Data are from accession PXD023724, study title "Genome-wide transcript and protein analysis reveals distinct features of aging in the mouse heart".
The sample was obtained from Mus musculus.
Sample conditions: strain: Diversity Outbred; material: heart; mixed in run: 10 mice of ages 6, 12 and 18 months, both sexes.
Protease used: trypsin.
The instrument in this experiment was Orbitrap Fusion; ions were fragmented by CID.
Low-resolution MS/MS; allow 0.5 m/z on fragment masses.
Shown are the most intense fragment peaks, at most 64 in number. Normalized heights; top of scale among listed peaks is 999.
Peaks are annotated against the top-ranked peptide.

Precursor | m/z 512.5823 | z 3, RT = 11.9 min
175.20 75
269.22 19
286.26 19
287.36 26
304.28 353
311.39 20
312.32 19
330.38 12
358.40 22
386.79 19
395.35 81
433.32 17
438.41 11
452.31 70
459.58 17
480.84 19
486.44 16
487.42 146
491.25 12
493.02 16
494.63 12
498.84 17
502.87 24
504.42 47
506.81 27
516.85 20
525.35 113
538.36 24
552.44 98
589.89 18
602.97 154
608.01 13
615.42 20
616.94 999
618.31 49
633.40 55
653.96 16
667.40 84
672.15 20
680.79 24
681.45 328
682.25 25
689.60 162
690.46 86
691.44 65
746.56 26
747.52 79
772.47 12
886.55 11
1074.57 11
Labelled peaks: 175.20 (y1) | 287.36 (y2-NH3) | 304.28 (y2) | 358.40 (b1) | 395.35 (y6++) | 452.31 (b5++) | 487.42 (b2) | 504.42 (y4) | 506.81 (p-H2O+++) | 525.35 (y8++) | 552.44 (b7++) | 616.94 (b8++) | 618.31 (b3) | 633.40 (y5) | 681.45 (b9++) | 747.52 (b4)
Possible sequences:
1. (tmt)-QEMEREAEER	99%
Share of listed intensity explained: 71%
From protein: Troponin I, cardiac muscle (Tnni3, P48787)
Position in protein: 60-69